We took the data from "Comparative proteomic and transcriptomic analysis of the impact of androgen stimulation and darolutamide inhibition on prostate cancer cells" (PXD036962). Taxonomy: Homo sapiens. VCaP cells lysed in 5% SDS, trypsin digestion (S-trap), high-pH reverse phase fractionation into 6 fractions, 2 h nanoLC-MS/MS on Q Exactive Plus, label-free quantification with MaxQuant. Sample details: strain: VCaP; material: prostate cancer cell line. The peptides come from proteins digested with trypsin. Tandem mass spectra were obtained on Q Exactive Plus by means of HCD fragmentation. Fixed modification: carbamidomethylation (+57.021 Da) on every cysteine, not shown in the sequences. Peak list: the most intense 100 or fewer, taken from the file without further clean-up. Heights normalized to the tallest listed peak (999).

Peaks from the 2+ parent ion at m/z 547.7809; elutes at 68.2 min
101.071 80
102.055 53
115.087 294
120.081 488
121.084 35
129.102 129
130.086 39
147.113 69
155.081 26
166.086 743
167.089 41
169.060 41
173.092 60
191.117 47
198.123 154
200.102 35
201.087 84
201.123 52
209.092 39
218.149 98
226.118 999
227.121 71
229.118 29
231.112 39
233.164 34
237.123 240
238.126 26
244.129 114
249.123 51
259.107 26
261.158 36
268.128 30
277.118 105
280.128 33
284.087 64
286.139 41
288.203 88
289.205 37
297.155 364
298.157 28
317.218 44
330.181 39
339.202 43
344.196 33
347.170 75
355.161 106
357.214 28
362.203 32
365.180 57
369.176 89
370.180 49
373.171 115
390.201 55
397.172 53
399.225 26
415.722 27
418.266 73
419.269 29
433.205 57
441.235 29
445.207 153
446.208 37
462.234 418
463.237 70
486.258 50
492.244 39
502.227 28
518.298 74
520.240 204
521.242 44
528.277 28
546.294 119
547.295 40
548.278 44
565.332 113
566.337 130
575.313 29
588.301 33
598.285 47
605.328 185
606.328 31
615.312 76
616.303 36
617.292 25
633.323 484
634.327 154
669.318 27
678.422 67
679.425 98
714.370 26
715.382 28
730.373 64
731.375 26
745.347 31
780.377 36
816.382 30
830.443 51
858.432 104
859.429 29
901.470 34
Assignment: DKEFIPQAF
Confidence: firm
PTMs: none; Chemical formula: C52H75N11O15; Backbone bonds with an ion: 7 of 8; From protein: Rho GTPase-activating protein 6 (ARHGAP6, O43182); Species: Homo sapiens; Termini: one end was not made by the enzyme; Order taken from the database: D1-K2
Assignments:
y1	166.086
y2	237.123
y3	365.180
y4	462.234
y5	575.313
b2	244.129
b3	373.171
b4	520.240
b5	633.323
b6	730.373
b7	858.432
y3-H2O	347.170
y4-NH3	445.207
b2-H2O	226.118
b3-H2O	355.161
b4-H2O	502.227
b5-H2O	615.312
a4	492.244
a5	605.328
a7	830.443
int. QA	200.102
int. FI-CO	233.164
int. EF-CO	249.123
int. EF-H2O	259.107
int. FI	261.158
int. EF	277.118
int. PQA	297.155
int. IPQ	339.202
int. EFI	390.201
int. KEFI	518.298
imm(Q)	101.071
imm(E)	102.055
imm(F)	120.081
imm(F) isotope	121.084
y1 isotope	167.089
b2-H2O isotope	227.121
y2 isotope	238.126
int. PQA isotope	298.157
y4-NH3 isotope	446.208
y4 isotope	463.237
b4 isotope	521.242
a5 isotope	606.328
b5 isotope	634.327
b6 isotope	731.375
b7 isotope	859.429